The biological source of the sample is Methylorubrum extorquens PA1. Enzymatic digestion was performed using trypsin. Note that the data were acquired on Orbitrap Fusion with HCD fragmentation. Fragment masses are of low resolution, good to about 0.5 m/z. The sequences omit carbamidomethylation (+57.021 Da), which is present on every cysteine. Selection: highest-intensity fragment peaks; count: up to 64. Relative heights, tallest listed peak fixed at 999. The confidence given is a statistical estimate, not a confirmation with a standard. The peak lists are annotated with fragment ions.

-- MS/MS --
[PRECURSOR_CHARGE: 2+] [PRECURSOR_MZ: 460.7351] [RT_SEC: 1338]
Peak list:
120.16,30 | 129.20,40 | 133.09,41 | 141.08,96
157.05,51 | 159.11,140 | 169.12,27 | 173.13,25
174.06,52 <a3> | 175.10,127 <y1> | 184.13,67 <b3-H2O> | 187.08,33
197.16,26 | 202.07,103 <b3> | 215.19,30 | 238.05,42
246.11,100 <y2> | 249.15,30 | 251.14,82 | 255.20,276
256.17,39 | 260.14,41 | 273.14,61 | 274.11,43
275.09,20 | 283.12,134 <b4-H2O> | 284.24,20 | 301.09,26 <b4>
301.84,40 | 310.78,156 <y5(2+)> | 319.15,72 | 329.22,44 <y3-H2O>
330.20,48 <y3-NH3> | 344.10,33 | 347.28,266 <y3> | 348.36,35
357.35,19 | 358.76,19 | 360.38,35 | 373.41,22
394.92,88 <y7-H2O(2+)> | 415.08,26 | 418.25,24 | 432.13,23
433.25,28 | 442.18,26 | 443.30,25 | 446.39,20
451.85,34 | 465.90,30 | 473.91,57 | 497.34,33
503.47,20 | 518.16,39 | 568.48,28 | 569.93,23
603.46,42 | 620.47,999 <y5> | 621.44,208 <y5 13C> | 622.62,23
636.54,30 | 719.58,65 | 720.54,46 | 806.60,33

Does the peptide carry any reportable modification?
None.

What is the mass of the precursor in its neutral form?
Subtract 1.00728 from the m/z and multiply the result by 2: 919.456 Da.

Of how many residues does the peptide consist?
9 amino acid residues.

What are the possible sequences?
GGSVCITAR - 0.99

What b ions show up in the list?
b3 and b4.

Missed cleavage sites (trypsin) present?
Missed cleavages: none.

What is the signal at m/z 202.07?
The peak at m/z 202.07 comes from b3, that is, the first 3 residues (GGS), charge 1+.

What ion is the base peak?
m/z 620.47 is due to y5, that is, the last 5 residues (CITAR), charge 1+.